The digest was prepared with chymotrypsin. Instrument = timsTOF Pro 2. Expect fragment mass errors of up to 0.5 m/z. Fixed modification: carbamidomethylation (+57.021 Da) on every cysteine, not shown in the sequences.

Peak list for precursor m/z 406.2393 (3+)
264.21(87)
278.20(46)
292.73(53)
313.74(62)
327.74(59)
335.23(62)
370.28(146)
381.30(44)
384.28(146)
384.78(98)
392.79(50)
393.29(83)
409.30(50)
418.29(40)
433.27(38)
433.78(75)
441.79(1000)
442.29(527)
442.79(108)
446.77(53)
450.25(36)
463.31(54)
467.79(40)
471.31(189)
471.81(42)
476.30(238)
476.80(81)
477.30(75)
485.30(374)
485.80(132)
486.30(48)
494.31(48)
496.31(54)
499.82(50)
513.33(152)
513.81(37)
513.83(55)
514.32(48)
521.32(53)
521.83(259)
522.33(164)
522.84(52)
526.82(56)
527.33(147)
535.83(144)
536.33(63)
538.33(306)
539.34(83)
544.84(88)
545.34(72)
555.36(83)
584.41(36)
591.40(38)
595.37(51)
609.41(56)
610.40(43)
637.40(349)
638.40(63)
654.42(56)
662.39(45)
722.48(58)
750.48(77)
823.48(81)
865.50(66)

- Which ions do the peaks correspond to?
  335.23 (y(3)) | 450.25 (y(4)) | 662.39 (y(6)) | 555.36 (b(4)) | 654.42 (b(5)) | 327.74 (b(5)^2) | 384.28 (b(6)^2) | 441.79 (b(7)^2) | 485.30 (b(8)^2) | 535.83 (b(9)^2) | 521.83 (y(9)-18^2) | 538.33 (b(4)-17) | 476.30 (b(8)-18^2) | 539.34 (b(4)-17 13C)

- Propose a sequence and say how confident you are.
  RRLEVLDSTK
Certainty: confident

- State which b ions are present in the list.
  b4, b5, b6, b7, b8 and b9.

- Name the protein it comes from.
  Putative cytochrome b-c1 complex subunit Rieske-like protein 1 (UQCRFS1P1, P0C7P4), residues 101 to 110; it is shared, with other genes numbering 1.

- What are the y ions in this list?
  y3, y4 and y6.